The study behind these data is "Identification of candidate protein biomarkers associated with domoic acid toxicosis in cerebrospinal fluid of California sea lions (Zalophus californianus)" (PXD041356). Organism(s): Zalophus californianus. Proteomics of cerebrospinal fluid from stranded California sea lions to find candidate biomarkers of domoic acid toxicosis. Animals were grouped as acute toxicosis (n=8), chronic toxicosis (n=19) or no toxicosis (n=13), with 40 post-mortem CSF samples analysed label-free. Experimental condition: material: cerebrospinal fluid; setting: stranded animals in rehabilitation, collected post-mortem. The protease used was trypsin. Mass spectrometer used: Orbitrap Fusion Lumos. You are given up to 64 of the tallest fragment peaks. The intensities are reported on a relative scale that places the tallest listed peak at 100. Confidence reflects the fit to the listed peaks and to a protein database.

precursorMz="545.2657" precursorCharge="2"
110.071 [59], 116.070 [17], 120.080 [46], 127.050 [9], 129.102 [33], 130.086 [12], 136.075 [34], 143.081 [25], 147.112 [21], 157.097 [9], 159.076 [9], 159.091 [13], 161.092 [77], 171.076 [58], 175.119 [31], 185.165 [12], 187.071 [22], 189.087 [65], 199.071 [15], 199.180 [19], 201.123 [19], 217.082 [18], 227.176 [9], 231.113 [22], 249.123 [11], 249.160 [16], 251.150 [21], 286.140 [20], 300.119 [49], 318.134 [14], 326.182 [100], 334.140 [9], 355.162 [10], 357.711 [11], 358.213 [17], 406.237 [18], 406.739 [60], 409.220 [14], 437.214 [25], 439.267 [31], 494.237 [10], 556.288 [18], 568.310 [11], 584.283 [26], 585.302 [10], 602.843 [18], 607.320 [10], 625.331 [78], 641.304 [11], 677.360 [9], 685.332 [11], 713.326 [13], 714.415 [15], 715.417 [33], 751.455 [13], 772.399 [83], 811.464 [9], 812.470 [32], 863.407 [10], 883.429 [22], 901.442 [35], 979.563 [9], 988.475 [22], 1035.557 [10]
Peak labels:
  326.182 y3
  772.399 y7
  625.331 y6
  161.092 a2
  189.087 b2
  110.071 immonium H
  171.076 b2-H2O
  300.119 b3-H2O
  120.080 immonium F
  901.442 y8
  439.267 y4
  437.214 internal-GELH
  187.071 internal-GE
  988.475 y9
  883.429 y8-H2O
  251.150 internal-LH
  217.082 internal-SE
  199.071 internal-SE-H2O
  568.310 y5
  607.320 y6-H2O
  159.076 internal-GE-CO
  334.140 internal-EFG
Likeliest peptide: TSEFGELHGL
Probability: 0.99
Runners-up: none close
Modified residues: none | Theoretical neutral mass: 1088.5138 Da | Error: +2.8 ppm | Bonds covered: 7 of 9 | Taxon: Zalophus californianus